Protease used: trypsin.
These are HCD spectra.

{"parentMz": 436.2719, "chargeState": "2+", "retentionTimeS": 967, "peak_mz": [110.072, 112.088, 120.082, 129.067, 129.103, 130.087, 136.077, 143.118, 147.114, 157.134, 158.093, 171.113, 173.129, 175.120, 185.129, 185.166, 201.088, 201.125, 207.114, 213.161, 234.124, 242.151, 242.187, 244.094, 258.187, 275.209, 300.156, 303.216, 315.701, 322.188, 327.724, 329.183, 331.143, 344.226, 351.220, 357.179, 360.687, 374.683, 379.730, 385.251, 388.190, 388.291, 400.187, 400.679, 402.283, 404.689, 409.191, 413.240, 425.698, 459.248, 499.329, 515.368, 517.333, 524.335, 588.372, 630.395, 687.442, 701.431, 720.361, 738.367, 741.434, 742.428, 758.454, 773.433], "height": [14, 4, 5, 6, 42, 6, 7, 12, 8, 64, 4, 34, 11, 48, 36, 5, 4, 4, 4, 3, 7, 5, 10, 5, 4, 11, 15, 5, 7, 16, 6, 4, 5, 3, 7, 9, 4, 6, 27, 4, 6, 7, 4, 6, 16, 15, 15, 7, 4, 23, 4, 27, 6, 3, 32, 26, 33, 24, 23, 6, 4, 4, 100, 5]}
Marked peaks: y1+ 175.120 | y2+ 303.216 | y3+ 402.283 | y4+ 515.368 | y4++ 258.187 | y5+ 630.395 | y5++ 315.701 | y6+ 701.431 | y6++ 351.220 | y7+ 758.454 | y7++ 379.730 | b2+ 171.113 | b3+ 242.151 | b4+ 357.179 | y1-NH3+ 158.093 | y7-NH3+ 741.434 | a2+ 143.118 | a4+ 329.183 | internal GA 129.067 | internal IV-CO 185.166 | internal IV 213.161 | internal GAD 244.094 | internal ADI 300.156 | R-NH3 immonium 112.088
Likeliest peptide: IGADIVKR (99%)
Calculated monoisotopic mass: 870.5287 Da
Precursor error: +0.6 ppm
Explained intensity: 45%
Backbone bonds with an ion: 7 of 7
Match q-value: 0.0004
Measured neutral mass: 870.529 Da
Residues whose order the peaks leave open: none